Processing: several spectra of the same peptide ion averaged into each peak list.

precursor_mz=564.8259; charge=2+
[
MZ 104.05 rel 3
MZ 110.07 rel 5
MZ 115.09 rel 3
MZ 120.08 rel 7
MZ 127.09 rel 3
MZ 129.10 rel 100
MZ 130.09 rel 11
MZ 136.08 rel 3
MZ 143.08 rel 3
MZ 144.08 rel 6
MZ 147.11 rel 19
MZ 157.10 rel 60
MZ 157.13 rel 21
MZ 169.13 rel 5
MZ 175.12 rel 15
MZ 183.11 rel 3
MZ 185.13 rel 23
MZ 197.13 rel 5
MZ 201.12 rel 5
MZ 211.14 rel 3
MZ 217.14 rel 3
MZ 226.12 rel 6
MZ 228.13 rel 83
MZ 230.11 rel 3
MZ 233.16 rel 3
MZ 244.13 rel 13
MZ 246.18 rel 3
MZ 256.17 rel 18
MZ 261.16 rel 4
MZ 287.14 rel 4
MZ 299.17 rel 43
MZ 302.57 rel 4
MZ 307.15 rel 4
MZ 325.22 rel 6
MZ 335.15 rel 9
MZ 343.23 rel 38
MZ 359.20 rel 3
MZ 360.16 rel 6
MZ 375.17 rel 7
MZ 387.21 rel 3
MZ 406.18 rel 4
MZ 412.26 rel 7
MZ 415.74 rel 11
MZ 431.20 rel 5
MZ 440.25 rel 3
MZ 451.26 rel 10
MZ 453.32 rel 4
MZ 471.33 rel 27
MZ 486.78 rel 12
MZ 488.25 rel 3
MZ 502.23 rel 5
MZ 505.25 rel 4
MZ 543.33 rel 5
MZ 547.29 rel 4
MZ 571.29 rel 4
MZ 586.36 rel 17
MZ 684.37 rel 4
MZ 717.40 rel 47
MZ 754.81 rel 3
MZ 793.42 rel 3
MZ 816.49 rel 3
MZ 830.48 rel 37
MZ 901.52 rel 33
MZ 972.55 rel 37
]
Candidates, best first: {"[Carbamyl]-IAALMDKPVK": "99%"}
Modified residues: carbamylation on the N-terminus; Protein's organism: Escherichia coli
Fragment ions: 129.10 = a1, 228.13 = b2, 157.10 = b1, 717.40 = y6, 299.17 = b3, 343.23 = y3, 972.55 = y9, 830.48 = y7, 901.52 = y8, 471.33 = y4, 185.13 = internal AL, 157.13 = internal AL-CO, 147.11 = y1, 256.17 = internal AAL, 586.36 = y5, 244.13 = internal DK, 486.78 = y9^2+, 130.09 = y1-NH3, 415.74 = y7^2+, 451.26 = y8^2+, 375.17 = internal MDK, 412.26 = b4, 360.16 = internal LMD, 325.22 = y3-H2O, 169.13 = internal PV-CO, 197.13 = internal PV, 431.20 = internal ALMD, 453.32 = y4-H2O, 246.18 = y2, 143.08 = internal AA, 104.05 = M immonium, 115.09 = internal AA-CO, 359.20 = y6^2+, 440.25 = internal DKPV, 488.25 = internal LMDK, 387.21 = internal AALM

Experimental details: organism=Escherichia coli. Fragment ions were generated by HCD.